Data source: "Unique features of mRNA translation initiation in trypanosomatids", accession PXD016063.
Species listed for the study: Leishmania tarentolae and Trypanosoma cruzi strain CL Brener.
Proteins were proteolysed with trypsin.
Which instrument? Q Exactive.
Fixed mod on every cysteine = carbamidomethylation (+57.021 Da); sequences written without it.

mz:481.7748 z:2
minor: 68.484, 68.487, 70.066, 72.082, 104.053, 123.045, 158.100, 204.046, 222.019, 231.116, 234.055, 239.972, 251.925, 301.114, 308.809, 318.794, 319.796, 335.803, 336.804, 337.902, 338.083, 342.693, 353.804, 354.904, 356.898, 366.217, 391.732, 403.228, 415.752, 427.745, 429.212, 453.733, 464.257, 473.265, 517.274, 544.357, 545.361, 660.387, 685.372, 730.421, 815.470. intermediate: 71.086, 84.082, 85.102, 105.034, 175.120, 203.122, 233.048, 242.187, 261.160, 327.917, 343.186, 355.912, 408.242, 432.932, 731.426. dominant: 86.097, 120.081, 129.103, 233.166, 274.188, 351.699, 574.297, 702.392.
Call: FLKGNEVR
Confidence: almost certain, 99%
Calculated monoisotopic mass: 961.5345 Da; Matched intensity: 66%; Bonds covered: 7 of 7; Species: Trypanosoma cruzi; Measured neutral mass: 961.535 Da
Peak labels: y1 (175.120); y2 (274.188); y3 (403.228); y4 (517.274); y5 (574.297); y6 (702.392); y6++ (351.699); y7 (815.470); y7++ (408.242); b2 (261.160); y6-H2O++ (342.693); y6-NH3++ (343.186); a2 (233.166); prec-NH3++ (473.265); internal-LK (242.187); internal-GNE (301.114); internal-KGNE (429.212); imm V (72.082); imm K-NH3 (84.082); imm L/I (86.097); imm F (120.081)